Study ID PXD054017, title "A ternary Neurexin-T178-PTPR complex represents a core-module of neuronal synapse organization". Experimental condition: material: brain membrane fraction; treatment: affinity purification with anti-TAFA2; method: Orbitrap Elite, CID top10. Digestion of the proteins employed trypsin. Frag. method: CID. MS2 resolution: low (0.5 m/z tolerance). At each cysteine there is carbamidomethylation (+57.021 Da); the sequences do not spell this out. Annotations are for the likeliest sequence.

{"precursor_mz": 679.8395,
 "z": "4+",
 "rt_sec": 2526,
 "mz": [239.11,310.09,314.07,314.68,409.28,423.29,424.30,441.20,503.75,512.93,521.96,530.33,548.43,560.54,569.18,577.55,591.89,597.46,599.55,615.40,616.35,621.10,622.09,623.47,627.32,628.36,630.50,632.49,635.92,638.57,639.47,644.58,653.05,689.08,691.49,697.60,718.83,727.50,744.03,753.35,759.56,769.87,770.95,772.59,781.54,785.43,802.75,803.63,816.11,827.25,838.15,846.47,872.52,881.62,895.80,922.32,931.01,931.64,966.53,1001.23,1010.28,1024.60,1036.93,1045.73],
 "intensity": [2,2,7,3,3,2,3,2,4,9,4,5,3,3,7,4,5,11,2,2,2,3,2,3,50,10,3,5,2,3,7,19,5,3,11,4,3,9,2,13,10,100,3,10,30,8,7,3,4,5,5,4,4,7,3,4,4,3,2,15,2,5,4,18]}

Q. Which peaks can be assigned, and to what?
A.
| m/z | ion |
|---|---|
| 530.33 | y(5) |
| 627.32 | y(6) +P |
| 785.43 | y(8) +SA |
| 632.49 | y(13)^2+ |
| 689.08 | y(14)^2+ +L |
| 753.35 | y(15)^2+ +Q |
| 781.54 | y(16)^2+ +G |
| 838.15 | y(17)^2+ +L |
| 881.62 | y(18)^2+ +S |
| 759.56 | y(23)^3+ |
| 441.20 | b(4) |
| 639.47 | b(6) +PT |
| 727.50 | b(14)^2+ |
| 931.01 | b(18)^2+ |
| 966.53 | b(19)^2+ +A |
| 1045.73 | b(21)^2+ +SA |
| 772.59 | y(16)-H2O^2+ |
| 1001.23 | b(20)-H2O^2+ |
| 628.36 | y(6) 13C |

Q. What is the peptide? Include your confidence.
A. QPSQPTTSQSLGQLQAHAASAPGSNPR
Posterior probability: 0.99

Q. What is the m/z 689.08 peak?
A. You are looking at y(14)^2+ at m/z 689.08, which corresponds to the last 14 residues (LQAHAASAPGSNPR), charge 2+.

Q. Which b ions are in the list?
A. b4, b6, b14, b18, b19 and b21.

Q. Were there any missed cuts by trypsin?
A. Missed sites: 0.

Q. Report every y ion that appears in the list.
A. y5, y6, y8, y13, y14, y15, y16, y17, y18 and y23.